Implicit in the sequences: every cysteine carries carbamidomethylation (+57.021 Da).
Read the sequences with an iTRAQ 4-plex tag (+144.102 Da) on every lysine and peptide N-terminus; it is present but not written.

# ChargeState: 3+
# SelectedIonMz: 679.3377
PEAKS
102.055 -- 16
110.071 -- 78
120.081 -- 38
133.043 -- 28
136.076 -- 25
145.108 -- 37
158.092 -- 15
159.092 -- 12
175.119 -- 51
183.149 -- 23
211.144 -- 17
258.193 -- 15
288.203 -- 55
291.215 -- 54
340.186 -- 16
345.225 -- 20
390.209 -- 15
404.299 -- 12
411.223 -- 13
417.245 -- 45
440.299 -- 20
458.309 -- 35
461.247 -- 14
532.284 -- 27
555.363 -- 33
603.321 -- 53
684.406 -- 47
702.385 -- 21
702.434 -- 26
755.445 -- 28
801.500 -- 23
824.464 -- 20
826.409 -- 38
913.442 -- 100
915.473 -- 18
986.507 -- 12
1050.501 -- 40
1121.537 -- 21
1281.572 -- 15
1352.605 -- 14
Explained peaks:
913.44	y7
110.07	imm H
288.20	y2
175.12	y1
684.41	b5
417.25	y3
1050.50	y8
826.41	y6
120.08	imm F
145.11	tag ion
555.36	b4
133.04	imm C(cam)
755.45	b6
183.15	internal PL-CO
1121.54	y9
345.23	b2
915.47	b7
211.14	internal PL
102.06	imm E
340.19	internal PLE
158.09	y1-NH3
1281.57	y10
258.19	b1
1352.61	y11
411.22	internal PLEA
986.51	b8
ID: LSPLEACAHSFFDELR, 0.98
Formula: C88[13C]3H138N23[15N]O27S | Calculated monoisotopic mass: 2034.9955 Da | Precursor error: -2.1 ppm | Bond coverage: 12 of 15 | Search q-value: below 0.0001 | Observed mass: 2034.991 Da | Stretches of unproven order: P3-L4, F11-D13

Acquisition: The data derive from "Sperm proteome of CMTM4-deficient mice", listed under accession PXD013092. Sample organism: Mus musculus. Sample details: material: sperm; itraq mix: Cmtm4 knockout and wild type. Peptides were produced with trypsin as the protease. MS used: Q Exactive.